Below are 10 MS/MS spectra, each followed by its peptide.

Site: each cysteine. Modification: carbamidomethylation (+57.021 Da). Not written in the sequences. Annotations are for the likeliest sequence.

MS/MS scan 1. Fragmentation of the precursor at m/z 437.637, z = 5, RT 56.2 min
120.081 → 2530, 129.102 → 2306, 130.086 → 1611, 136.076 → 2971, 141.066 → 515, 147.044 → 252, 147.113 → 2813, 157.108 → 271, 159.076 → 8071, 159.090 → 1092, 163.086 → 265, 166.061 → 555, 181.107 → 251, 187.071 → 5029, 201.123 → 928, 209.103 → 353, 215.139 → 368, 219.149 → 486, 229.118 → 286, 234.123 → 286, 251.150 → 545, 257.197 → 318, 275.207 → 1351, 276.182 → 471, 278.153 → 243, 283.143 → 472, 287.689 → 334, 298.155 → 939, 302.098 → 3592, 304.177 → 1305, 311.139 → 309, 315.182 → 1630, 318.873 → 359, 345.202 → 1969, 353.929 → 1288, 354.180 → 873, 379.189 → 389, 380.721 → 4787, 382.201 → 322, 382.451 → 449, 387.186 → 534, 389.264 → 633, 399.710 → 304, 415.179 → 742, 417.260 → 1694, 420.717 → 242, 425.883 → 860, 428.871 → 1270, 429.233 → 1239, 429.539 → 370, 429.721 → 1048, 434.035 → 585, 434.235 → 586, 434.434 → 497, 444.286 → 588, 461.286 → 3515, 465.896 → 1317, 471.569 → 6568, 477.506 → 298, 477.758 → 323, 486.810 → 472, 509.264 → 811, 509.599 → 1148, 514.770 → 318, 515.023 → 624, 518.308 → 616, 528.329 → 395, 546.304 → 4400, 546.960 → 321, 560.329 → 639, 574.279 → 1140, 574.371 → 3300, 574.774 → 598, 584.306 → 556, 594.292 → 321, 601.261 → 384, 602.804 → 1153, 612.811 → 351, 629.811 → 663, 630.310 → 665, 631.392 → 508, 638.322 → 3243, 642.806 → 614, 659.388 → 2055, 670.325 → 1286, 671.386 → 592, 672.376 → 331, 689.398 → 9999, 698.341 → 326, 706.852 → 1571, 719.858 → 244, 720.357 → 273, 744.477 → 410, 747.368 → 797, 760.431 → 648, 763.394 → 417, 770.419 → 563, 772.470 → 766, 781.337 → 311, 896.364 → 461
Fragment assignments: [(147.113, "y1"), (278.153, "y2"), (234.123, "y5(3+)"), (379.189, "y6(2+)"), (602.804, "y9(2+)"), (638.322, "y10(2+)"), (425.883, "y10(3+)"), (706.852, "y11(2+)"), (471.569, "y11(3+)"), (763.394, "y12(2+)"), (509.264, "y12(3+)"), (546.960, "y13(3+)"), (304.177, "b2"), (417.260, "b3"), (546.304, "b4"), (659.388, "b5"), (772.470, "b6"), (129.102, "y1-18"), (130.086, "y1-17"), (594.292, "y9-17(2+)"), (629.811, "y10-17(2+)"), (698.341, "y11-17(2+)"), (276.182, "a2"), (389.264, "a3"), (518.308, "a4"), (631.392, "a5"), (744.477, "a6"), (434.035, "precursor-18(5+)"), (434.235, "precursor-17(5+)"), (120.081, "immonium F"), (136.076, "immonium Y"), (434.434, "precursor-17(5+) isotope"), (509.599, "y12(3+) isotope"), (630.310, "y10-17(2+) isotope")]
Ranking:
#1 RFLEILHAYQRGHREMK (confidence 99%)

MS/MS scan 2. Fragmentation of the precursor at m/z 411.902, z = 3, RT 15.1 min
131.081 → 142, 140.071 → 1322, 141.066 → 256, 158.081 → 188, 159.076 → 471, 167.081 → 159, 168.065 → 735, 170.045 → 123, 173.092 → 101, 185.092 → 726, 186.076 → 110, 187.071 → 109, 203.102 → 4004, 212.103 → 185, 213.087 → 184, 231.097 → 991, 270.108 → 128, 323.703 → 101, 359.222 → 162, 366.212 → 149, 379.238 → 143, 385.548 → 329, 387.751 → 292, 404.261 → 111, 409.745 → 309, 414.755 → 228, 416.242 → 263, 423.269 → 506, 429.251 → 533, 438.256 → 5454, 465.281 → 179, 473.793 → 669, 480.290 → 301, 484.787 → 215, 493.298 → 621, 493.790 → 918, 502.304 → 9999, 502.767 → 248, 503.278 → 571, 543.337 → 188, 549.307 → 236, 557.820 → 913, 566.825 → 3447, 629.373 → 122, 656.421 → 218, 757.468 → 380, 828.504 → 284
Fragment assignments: [(404.261, "y3"), (387.751, "y6(2+)"), (423.269, "y7(2+)"), (473.793, "y8(2+)"), (502.304, "y9(2+)"), (566.825, "y10(2+)"), (231.097, "b2"), (543.337, "y4-17"), (656.421, "y5-17"), (757.468, "y6-17"), (379.238, "y6-17(2+)"), (828.504, "y7-17"), (414.755, "y7-17(2+)"), (465.281, "y8-17(2+)"), (493.298, "y9-18(2+)"), (493.790, "y9-17(2+)"), (557.820, "y10-18(2+)"), (213.087, "b2-18"), (270.108, "b3-18"), (203.102, "a2"), (131.081, "int(GT-28)"), (141.066, "int(GT-18)"), (159.076, "int(GT)"), (173.092, "int(TA)"), (187.071, "int(EG)")]
Ranking:
#1 TEGTATIRTRK (confidence 99%)

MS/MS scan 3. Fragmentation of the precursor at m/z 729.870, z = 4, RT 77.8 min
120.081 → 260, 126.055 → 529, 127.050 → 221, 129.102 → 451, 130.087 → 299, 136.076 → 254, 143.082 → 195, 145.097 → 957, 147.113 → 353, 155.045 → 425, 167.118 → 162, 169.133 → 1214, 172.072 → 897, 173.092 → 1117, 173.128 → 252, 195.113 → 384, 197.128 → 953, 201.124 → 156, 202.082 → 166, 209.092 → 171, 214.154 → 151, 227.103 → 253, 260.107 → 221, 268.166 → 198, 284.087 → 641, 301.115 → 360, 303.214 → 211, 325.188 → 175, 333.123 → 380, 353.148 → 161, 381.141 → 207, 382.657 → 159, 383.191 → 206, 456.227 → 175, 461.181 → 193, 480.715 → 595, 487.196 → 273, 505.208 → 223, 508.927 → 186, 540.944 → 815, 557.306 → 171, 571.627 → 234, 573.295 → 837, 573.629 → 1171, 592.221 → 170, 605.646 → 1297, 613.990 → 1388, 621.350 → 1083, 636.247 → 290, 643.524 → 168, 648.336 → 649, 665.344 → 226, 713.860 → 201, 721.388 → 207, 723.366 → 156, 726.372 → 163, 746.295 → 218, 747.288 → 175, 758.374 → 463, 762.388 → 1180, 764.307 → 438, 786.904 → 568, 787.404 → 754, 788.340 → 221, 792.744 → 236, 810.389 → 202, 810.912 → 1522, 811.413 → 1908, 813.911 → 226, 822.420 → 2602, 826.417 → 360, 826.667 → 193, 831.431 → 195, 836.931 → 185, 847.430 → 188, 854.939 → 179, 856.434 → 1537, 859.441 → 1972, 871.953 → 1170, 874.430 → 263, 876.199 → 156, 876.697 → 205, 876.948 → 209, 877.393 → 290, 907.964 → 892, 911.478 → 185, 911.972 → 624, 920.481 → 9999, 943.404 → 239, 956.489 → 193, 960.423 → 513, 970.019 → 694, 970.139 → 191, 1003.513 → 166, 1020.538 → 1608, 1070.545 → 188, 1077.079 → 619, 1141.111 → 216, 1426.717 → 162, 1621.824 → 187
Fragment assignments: [(147.113, "y1"), (303.214, "y2"), (621.350, "y10(2+)"), (786.904, "y13(2+)"), (822.420, "y14(2+)"), (871.953, "y15(2+)"), (920.481, "y16(2+)"), (613.990, "y16(3+)"), (970.019, "y17(2+)"), (1020.538, "y18(2+)"), (1077.079, "y19(2+)"), (1141.111, "y20(2+)"), (173.092, "b2"), (505.208, "b5"), (636.247, "b6"), (764.307, "b7"), (877.393, "b8"), (129.102, "y1-18"), (130.087, "y1-17"), (813.911, "y14-17(2+)"), (911.478, "y16-18(2+)"), (911.972, "y16-17(2+)"), (487.196, "b5-18"), (746.295, "b7-18"), (960.423, "b9-18"), (145.097, "a2"), (169.133, "int(VP-28)"), (173.128, "int(TV-28)"), (197.128, "int(VP)"), (201.124, "int(TV)"), (202.082, "int(SN)"), (209.092, "int(EP-18)"), (227.103, "int(EP)"), (260.107, "int(MQ)"), (268.166, "int(PVA)"), (333.123, "int(MSN)"), (383.191, "int(PVAD)"), (461.181, "int(SNMQ)"), (787.404, "y13(2+) isotope")]
Ranking:
#1 TAMSNMQITVPVADSEPRSIEINERK (confidence 99%)

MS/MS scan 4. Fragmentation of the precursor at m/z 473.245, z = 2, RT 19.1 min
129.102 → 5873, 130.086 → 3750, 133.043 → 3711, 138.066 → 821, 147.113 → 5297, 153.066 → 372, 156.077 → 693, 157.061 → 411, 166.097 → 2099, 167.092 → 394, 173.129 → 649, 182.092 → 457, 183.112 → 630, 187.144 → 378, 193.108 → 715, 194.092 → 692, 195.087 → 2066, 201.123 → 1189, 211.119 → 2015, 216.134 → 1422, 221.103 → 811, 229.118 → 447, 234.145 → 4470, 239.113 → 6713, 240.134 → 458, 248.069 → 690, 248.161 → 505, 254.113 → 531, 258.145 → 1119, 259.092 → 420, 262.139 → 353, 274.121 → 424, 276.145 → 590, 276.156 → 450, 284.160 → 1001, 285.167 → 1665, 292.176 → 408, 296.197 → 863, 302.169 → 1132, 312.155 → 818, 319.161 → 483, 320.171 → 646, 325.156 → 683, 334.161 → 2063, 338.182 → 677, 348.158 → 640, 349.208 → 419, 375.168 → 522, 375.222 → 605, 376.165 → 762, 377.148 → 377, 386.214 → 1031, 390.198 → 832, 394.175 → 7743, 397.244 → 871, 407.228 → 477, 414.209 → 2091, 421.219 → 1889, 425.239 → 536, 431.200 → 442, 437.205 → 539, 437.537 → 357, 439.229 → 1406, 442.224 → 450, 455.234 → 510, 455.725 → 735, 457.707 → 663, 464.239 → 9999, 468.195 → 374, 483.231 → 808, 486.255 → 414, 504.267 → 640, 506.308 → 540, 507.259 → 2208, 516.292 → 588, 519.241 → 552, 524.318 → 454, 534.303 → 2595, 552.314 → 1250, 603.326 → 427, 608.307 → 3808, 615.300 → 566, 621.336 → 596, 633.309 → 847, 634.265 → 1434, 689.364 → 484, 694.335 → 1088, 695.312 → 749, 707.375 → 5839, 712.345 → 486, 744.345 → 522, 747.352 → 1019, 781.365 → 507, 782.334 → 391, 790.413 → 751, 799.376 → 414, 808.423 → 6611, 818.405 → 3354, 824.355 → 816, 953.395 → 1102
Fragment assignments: [(147.113, "y1"), (234.145, "y2"), (394.175, "y3"), (507.259, "y4"), (608.307, "y5"), (707.375, "y6"), (808.423, "y7"), (239.113, "b2"), (338.182, "b3"), (439.229, "b4"), (552.314, "b5"), (712.345, "b6"), (799.376, "b7"), (129.102, "y1-18"), (130.086, "y1-17"), (216.134, "y2-18"), (376.165, "y3-18"), (377.148, "y3-17"), (689.364, "y6-18"), (790.413, "y7-18"), (221.103, "b2-18"), (320.171, "b3-18"), (421.219, "b4-18"), (534.303, "b5-18"), (694.335, "b6-18"), (781.365, "b7-18"), (211.119, "a2"), (524.318, "a5"), (464.239, "precursor-18(2+)"), (173.129, "int(TV-28)"), (183.112, "int(TV-18)"), (201.123, "int(TV)"), (248.069, "int(CS)"), (274.121, "int(IC)"), (284.160, "int(TVT-18)"), (302.169, "int(TVT)"), (375.168, "int(TIC)"), (133.043, "immonium C(cam)")]
Ranking:
#1 HTVTICSK (confidence 99%)

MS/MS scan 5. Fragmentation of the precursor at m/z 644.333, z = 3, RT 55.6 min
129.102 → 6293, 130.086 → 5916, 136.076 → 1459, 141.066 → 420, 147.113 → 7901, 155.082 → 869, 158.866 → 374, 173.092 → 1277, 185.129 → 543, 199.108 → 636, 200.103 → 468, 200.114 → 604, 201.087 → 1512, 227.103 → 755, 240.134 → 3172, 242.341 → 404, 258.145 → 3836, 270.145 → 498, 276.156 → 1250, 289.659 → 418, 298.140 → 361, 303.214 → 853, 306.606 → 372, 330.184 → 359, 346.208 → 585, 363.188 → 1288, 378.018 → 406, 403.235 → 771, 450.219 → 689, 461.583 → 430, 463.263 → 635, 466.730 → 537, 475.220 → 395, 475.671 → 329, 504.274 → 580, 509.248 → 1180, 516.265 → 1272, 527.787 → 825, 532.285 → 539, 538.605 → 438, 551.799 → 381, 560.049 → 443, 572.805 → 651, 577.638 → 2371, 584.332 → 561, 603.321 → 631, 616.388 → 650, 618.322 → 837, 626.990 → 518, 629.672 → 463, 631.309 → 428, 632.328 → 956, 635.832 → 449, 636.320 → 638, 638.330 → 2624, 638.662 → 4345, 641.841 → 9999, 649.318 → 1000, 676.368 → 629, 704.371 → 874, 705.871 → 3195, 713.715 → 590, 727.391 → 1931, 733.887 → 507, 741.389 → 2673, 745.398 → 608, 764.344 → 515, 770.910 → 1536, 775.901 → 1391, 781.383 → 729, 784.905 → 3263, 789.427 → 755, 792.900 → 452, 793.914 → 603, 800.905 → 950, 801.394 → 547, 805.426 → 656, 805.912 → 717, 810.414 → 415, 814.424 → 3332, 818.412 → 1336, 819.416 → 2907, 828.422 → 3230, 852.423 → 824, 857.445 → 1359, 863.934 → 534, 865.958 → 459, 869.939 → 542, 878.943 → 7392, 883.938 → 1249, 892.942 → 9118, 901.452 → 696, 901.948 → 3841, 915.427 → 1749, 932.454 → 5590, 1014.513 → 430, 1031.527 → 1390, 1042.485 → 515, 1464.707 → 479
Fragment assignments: [(147.113, "y1"), (276.156, "y2"), (363.188, "y3"), (450.219, "y4"), (649.318, "y6"), (764.344, "y7"), (865.958, "y15(2+)"), (577.638, "y15(3+)"), (201.087, "b2"), (463.263, "b8(2+)"), (527.787, "b9(2+)"), (584.332, "b10(2+)"), (641.841, "b11(2+)"), (705.871, "b12(2+)"), (741.389, "b13(2+)"), (784.905, "b14(2+)"), (828.422, "b15(2+)"), (892.942, "b16(2+)"), (129.102, "y1-18"), (130.086, "y1-17"), (258.145, "y2-18"), (631.309, "y6-18"), (800.905, "y14-17(2+)"), (857.445, "y15-17(2+)"), (775.901, "b14-18(2+)"), (819.416, "b15-18(2+)"), (883.938, "b16-18(2+)"), (173.092, "a2"), (638.330, "precursor-18(3+)"), (638.662, "precursor-17(3+)"), (200.103, "int(QA)")]
Ranking:
#1 AEIERLGRELDQASSEK (confidence 99%)

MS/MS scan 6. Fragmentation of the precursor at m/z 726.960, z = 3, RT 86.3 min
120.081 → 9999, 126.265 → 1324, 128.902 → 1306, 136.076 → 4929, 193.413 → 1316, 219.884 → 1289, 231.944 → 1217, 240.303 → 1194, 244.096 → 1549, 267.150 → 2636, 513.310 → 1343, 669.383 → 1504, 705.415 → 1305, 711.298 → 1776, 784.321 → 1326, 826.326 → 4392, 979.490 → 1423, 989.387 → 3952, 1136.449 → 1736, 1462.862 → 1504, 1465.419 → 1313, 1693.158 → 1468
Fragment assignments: [(711.298, "y6"), (826.326, "y7"), (989.387, "y8"), (1136.449, "y9"), (784.321, "b7"), (267.150, "a2"), (120.081, "immonium F"), (136.076, "immonium Y")]
Ranking:
#1 FFDSDTAMQFYDSCETSK (confidence 90%)

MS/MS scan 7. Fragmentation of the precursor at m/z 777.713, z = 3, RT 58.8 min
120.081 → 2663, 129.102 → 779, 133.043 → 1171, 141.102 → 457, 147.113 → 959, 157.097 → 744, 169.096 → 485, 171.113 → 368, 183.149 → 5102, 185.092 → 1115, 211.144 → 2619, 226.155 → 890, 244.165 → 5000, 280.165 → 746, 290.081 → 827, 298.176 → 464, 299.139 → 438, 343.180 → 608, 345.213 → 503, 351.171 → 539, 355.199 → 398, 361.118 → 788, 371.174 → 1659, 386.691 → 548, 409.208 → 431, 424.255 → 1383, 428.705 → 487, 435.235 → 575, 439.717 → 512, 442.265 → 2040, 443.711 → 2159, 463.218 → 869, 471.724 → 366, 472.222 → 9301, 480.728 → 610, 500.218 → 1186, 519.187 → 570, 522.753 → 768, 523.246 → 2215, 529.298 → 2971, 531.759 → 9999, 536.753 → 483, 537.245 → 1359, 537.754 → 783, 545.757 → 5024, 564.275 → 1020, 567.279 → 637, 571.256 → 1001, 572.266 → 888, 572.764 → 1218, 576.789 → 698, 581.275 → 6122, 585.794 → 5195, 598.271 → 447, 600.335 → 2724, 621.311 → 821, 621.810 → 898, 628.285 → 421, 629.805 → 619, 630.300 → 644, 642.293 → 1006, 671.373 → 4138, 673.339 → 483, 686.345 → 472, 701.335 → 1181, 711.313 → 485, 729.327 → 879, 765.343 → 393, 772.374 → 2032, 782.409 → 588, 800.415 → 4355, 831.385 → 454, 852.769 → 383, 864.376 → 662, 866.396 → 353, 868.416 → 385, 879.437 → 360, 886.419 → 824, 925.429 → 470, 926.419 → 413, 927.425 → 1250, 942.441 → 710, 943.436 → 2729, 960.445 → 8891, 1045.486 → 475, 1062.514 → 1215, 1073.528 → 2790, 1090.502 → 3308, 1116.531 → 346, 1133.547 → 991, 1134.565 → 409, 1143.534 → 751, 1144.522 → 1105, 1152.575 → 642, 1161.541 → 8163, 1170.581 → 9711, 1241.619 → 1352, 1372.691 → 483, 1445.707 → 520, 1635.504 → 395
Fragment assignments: [(147.113, "y1"), (244.165, "y2"), (345.213, "y3"), (442.265, "y4"), (529.298, "y5"), (600.335, "y6"), (671.373, "y7"), (800.415, "y8"), (960.445, "y9"), (480.728, "y9(2+)"), (1073.528, "y10"), (1170.581, "y11"), (585.794, "y11(2+)"), (1241.619, "y12"), (621.311, "y12(2+)"), (1445.707, "y14"), (185.092, "b2"), (298.176, "b3"), (435.235, "b4"), (564.275, "b5"), (701.335, "b6"), (351.171, "b6(2+)"), (772.374, "b7"), (386.691, "b7(2+)"), (886.419, "b8"), (443.711, "b8(2+)"), (943.436, "b9"), (472.222, "b9(2+)"), (1090.502, "b10"), (545.757, "b10(2+)"), (1161.541, "b11"), (581.275, "b11(2+)"), (629.805, "b12(2+)"), (686.345, "b13(2+)"), (866.396, "b16(2+)"), (129.102, "y1-18"), (226.155, "y2-18"), (424.255, "y4-18"), (782.409, "y8-18"), (942.441, "y9-18"), (471.724, "y9-18(2+)"), (1152.575, "y11-18"), (576.789, "y11-18(2+)"), (280.165, "b3-18"), (925.429, "b9-18"), (926.419, "b9-17"), (463.218, "b9-18(2+)"), (536.753, "b10-18(2+)"), (537.245, "b10-17(2+)"), (1143.534, "b11-18"), (1144.522, "b11-17"), (572.266, "b11-18(2+)"), (572.764, "b11-17(2+)"), (157.097, "a2"), (673.339, "a6"), (1062.514, "a10"), (1133.547, "a11"), (141.102, "int(AP-28)"), (169.096, "int(AP)"), (183.149, "int(PL-28)"), (211.144, "int(PL)"), (290.081, "int(CE)"), (361.118, "int(CEA)"), (371.174, "int(PLC)"), (500.218, "int(PLCE)"), (571.256, "int(PLCEA)"), (642.293, "int(PLCEAA)"), (120.081, "immonium F"), (133.043, "immonium C(cam)"), (621.810, "y12(2+) isotope")]
Ranking:
#1 SPLHEHANGFAPLCEAASPTPK (confidence 99%)

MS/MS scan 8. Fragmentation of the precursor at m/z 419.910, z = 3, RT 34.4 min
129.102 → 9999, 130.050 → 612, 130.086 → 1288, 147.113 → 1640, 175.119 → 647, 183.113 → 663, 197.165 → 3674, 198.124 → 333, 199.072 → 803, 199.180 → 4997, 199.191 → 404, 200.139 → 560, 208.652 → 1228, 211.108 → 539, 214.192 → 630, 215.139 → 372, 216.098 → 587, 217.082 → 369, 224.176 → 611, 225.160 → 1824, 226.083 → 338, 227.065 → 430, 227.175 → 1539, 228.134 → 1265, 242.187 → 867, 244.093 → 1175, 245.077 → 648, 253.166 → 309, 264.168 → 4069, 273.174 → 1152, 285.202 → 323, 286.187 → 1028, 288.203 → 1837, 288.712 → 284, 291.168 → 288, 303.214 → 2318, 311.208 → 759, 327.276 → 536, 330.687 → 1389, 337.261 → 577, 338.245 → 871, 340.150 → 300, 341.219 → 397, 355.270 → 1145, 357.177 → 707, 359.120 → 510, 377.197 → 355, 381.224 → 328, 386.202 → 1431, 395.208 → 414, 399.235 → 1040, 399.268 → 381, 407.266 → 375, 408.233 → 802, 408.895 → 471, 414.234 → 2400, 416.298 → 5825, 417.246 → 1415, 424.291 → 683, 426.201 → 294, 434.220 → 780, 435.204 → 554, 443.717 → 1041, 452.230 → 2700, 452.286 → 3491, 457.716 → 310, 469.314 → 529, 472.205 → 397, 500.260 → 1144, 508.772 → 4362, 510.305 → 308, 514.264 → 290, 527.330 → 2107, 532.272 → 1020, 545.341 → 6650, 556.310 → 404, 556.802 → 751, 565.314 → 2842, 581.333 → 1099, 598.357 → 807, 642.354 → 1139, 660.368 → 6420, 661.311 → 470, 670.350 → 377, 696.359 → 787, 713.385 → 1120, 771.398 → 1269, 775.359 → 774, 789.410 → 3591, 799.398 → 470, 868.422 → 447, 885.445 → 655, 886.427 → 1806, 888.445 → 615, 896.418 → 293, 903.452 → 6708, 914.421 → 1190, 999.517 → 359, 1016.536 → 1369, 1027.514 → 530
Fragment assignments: [(147.113, "y1"), (303.214, "y2"), (416.298, "y3"), (208.652, "y3(2+)"), (545.341, "y4"), (273.174, "y4(2+)"), (660.368, "y5"), (330.687, "y5(2+)"), (789.410, "y6"), (395.208, "y6(2+)"), (903.452, "y7"), (452.230, "y7(2+)"), (1016.536, "y8"), (508.772, "y8(2+)"), (565.314, "y9(2+)"), (242.187, "b2"), (355.270, "b3"), (469.314, "b4"), (598.357, "b5"), (713.385, "b6"), (556.310, "b9(2+)"), (129.102, "y1-18"), (130.086, "y1-17"), (285.202, "y2-18"), (286.187, "y2-17"), (399.268, "y3-17"), (200.139, "y3-17(2+)"), (527.330, "y4-18"), (264.168, "y4-18(2+)"), (642.354, "y5-18"), (771.398, "y6-18"), (386.202, "y6-18(2+)"), (885.445, "y7-18"), (886.427, "y7-17"), (443.717, "y7-17(2+)"), (999.517, "y8-17"), (500.260, "y8-17(2+)"), (556.802, "y9-17(2+)"), (224.176, "b2-18"), (225.160, "b2-17"), (337.261, "b3-18"), (338.245, "b3-17"), (452.286, "b4-17"), (581.333, "b5-17"), (291.168, "b5-17(2+)"), (696.359, "b6-17"), (214.192, "a2"), (327.276, "a3"), (414.234, "precursor-17(3+)"), (199.180, "int(LL-28)"), (216.098, "int(NE-28)"), (217.082, "int(ED-28)"), (226.083, "int(NE-18)"), (227.065, "int(ED-18)"), (227.175, "int(LL)"), (228.134, "int(LN)"), (244.093, "int(NE)"), (245.077, "int(ED)"), (341.219, "int(LLN)"), (357.177, "int(LNE)"), (359.120, "int(NED)"), (381.224, "int(EIR-18)"), (399.235, "int(EIR)"), (472.205, "int(LNED)"), (514.264, "int(DEIR)")]
Ranking:
#1 KLLNEDEIRK (confidence 99%)

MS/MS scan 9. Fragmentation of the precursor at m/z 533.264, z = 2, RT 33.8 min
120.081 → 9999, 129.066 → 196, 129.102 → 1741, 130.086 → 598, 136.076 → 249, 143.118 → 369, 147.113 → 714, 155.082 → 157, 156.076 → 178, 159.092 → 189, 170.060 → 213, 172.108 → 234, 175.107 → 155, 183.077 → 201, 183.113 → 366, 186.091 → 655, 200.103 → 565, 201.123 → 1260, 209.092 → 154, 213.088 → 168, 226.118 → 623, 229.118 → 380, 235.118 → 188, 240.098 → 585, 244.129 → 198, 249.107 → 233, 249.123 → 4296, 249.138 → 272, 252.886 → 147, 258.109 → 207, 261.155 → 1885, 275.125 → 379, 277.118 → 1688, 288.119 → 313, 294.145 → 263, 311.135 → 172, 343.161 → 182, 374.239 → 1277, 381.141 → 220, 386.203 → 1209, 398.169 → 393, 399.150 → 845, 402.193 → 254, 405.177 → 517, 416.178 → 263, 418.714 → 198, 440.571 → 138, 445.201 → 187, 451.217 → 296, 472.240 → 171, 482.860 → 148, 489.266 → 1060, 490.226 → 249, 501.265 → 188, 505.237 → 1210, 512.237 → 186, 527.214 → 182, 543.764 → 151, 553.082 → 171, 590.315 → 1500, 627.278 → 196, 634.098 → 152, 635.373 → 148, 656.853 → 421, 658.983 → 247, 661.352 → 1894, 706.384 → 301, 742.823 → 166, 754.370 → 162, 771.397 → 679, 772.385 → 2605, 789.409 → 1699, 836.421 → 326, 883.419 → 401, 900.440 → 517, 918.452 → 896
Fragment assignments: [(147.113, "y1"), (261.155, "y2"), (374.239, "y3"), (489.266, "y4"), (590.315, "y5"), (661.352, "y6"), (789.409, "y7"), (918.452, "y8"), (277.118, "b2"), (405.177, "b3"), (129.102, "y1-18"), (130.086, "y1-17"), (244.129, "y2-17"), (472.240, "y4-17"), (771.397, "y7-18"), (772.385, "y7-17"), (386.203, "y7-18(2+)"), (900.440, "y8-18"), (451.217, "y8-17(2+)"), (249.123, "a2"), (172.108, "int(QA-28)"), (200.103, "int(QA)"), (201.123, "int(DL-28)"), (229.118, "int(DL)"), (240.098, "int(EQ-18)"), (258.109, "int(EQ)"), (288.119, "int(ATD)"), (343.161, "int(DLN)"), (416.178, "int(QATD)"), (120.081, "immonium F")]
Ranking:
#1 FEQATDLNK (confidence 99%)

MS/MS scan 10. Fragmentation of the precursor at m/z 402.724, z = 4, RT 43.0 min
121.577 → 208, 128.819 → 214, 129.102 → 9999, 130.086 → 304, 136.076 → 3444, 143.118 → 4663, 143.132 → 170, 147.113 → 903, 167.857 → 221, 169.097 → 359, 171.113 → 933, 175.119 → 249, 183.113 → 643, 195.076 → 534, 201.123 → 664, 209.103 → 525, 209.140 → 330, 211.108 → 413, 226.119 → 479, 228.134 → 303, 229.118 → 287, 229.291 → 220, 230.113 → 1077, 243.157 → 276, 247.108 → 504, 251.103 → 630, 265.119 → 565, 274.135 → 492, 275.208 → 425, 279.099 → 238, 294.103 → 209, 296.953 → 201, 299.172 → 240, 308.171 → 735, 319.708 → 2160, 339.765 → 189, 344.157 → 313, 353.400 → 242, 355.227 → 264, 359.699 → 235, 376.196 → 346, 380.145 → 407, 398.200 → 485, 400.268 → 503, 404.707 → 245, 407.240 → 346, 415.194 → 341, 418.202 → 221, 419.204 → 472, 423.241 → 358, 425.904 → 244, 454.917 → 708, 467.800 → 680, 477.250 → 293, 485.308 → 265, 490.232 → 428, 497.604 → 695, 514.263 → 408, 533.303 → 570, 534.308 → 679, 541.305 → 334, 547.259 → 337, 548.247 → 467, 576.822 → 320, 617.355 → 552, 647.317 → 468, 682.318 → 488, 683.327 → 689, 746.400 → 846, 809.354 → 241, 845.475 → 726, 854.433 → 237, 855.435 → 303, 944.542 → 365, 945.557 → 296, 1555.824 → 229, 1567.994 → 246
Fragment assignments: [(147.113, "y1"), (275.208, "y2"), (617.355, "y5"), (746.400, "y6"), (845.475, "y7"), (423.241, "y7(2+)"), (944.542, "y8"), (541.305, "y9(2+)"), (576.822, "y10(2+)"), (228.134, "b2"), (129.102, "y1-18"), (130.086, "y1-17"), (485.308, "y4-17"), (243.157, "y4-17(2+)"), (211.108, "b2-17"), (647.317, "b6-17")]
Ranking:
#1 VQEVAHVVEDQVKK (confidence 90%)

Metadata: The specimen is from Trichoplusia ni. Experimental condition: strain: High Five cells; material: purified recombinant human UBR4/KCMF1/CALM1 complex with copurified insect proteins; extract: HisTrap affinity and size-exclusion purification. The protein sample was treated with trypsin for digestion. Instrument: Orbitrap Exploris 480 (fragmentation by HCD).